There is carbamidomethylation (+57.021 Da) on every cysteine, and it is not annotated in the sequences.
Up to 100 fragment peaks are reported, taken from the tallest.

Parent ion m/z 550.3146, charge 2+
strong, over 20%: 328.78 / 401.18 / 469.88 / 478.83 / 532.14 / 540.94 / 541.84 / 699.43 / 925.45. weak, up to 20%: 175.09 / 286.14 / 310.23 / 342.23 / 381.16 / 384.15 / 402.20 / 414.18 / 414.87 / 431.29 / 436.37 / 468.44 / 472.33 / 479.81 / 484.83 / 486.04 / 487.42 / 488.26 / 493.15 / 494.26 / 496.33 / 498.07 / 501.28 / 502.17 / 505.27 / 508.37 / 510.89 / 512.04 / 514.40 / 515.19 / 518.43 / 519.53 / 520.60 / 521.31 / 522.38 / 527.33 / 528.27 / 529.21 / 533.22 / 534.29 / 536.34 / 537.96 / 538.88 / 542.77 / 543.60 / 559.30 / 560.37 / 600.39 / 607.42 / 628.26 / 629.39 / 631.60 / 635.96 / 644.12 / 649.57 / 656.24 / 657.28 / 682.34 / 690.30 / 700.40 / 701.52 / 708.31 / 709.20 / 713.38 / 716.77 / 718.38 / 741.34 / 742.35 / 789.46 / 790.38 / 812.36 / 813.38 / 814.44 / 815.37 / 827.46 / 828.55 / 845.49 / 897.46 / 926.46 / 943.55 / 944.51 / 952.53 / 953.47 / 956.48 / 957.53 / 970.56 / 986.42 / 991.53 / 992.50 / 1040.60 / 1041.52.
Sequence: REDNIIALR (confidence 99%)
PTMs: none | Chemical formula: C46H82N16O15 | Matched intensity: 27% | Backbone bonds with an ion: 7 of 8 | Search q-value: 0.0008 | From protein: Importin subunit alpha (CHLRE_04g215850v5, A8J9Q1) | Protein positions: 25-33 | Taxon: Chlamydomonas reinhardtii | Neutral mass: 1098.615 Da
Annotated peaks: 175.09 (y(1)), 286.14 (b(2)), 342.23 (y(3)-NH3), 384.15 (b(3)-NH3), 401.18 (b(3)), 402.20 (b(3) isotope), 540.94 (parent-H2O++), 628.26 (b(5)), 629.39 (b(5) isotope), 699.43 (y(6)), 700.40 (y(6) isotope), 713.38 (a(6)), 741.34 (b(6)), 742.35 (b(6) isotope), 812.36 (b(7)), 813.38 (b(7) isotope), 814.44 (y(7)), 815.37 (y(7) isotope), 925.45 (b(8)), 943.55 (y(8)), 944.51 (y(8) isotope)

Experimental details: The analysed material came from Chlamydomonas reinhardtii. Recorded for this sample: run type: fraction series; material: whole cells; fraction: 50. The proteins underwent trypsin digestion. MS2 fragmentation method: CID. Fragment masses are of low resolution, good to about 0.5 m/z.